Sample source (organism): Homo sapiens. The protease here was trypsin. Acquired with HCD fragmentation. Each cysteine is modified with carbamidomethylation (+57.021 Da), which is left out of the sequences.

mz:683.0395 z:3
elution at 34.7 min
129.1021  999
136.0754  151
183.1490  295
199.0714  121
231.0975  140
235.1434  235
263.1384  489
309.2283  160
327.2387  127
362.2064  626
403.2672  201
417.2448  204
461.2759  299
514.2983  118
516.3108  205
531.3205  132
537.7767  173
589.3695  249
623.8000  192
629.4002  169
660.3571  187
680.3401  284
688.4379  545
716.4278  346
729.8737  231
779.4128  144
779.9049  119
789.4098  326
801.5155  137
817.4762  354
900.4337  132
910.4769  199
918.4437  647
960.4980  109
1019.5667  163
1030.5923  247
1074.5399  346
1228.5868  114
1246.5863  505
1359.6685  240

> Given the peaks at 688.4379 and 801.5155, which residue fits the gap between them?
The separation is 113.0776, consistent with leucine or isoleucine (L/I) at residue mass 113.0841.

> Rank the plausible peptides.
KVVYVVIGDGVEEEQGAKK
Posterior probability: 99%

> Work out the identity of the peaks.
129.1021 = y1-H2O, 918.4437 = y8, 362.2064 = internal-VVY, 688.4379 = b6, 1246.5863 = y12, 263.1384 = internal-VY, 1074.5399 = y10, 789.4098 = y7, 461.2759 = internal-VVYV, 680.3401 = y13²⁺, 589.3695 = b5, 1030.5923 = b10, 1359.6685 = y13, 235.1434 = internal-VY-CO, 729.8737 = y14²⁺, 403.2672 = y4, 910.4769 = y17²⁺, 623.8000 = y12²⁺, 660.3571 = y6, 537.7767 = y10²⁺, 309.2283 = b3-H2O, 136.0754 = immonium Y, 779.4128 = y15²⁺, 801.5155 = b7, 531.3205 = y5, 900.4337 = y8-H2O, 327.2387 = b3, 514.2983 = y5-NH3, 1228.5868 = y12-H2O

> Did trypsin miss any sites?
The count is 2, after K1 and K18.

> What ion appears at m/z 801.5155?
Identity of m/z 801.5155: b7 - the first 7 residues (KVVYVVI), charge 1+.